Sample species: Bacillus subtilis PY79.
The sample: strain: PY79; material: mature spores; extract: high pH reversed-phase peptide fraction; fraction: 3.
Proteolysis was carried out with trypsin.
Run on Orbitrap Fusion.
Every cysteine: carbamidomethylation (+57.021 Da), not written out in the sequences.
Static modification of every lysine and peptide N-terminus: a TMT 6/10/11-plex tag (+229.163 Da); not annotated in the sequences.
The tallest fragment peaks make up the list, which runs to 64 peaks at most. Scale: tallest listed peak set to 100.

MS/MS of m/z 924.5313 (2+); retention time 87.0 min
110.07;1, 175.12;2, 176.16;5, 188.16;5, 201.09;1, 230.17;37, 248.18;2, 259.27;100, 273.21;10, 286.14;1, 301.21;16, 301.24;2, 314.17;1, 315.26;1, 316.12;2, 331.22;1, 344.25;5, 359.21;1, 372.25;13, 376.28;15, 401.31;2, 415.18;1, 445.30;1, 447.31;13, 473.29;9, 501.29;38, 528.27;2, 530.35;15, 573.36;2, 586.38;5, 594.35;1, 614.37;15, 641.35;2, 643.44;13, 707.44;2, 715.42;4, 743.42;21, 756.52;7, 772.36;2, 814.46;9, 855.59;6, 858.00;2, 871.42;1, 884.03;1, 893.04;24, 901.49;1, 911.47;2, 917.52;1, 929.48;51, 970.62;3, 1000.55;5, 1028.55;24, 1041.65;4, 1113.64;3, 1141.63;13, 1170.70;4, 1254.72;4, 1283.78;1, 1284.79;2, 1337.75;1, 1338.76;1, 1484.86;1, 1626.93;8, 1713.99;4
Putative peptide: AAEIEADVILM[+15.9949]AK - confident
Calculated mass: 1847.0480 Da
Precursor mass error: +0.0 ppm
Source protein: Uridylate kinase (pyrH, O31749)
Taxon: Bacillus subtilis
Neutral mass: 1847.048 Da
Residues whose order the peaks leave open: none
Peak assignments: 376.28 (y1), 447.31 (y2), 594.35 (y3), 707.44 (y4), 301.21 (b1), 372.25 (b2), 501.29 (b3), 614.37 (b4), 743.42 (b5), 814.46 (b6), 929.48 (b7), 1028.55 (b8), 1141.63 (b9), 1254.72 (b10), 530.35 (y3-CH4SO), 643.44 (y4-CH4SO), 756.52 (y5-CH4SO), 855.59 (y6-CH4SO), 970.62 (y7-CH4SO), 1041.65 (y8-CH4SO), 1170.70 (y9-CH4SO), 1283.78 (y10-CH4SO), 911.47 (b7-H2O), 1337.75 (b11-CH4SO), 273.21 (a1), 344.25 (a2), 473.29 (a3), 586.38 (a4), 715.42 (a5), 901.49 (a7), 1000.55 (a8), 1113.64 (a9), 201.09 (int(AE)), 286.14 (int(ADV)), 314.17 (int(AEI)), 316.12 (int(EAD)), 415.18 (int(EADV)), 230.17 (intact tag), 1284.79 (y10-CH4SO M+1), 1338.76 (b11-CH4SO M+1)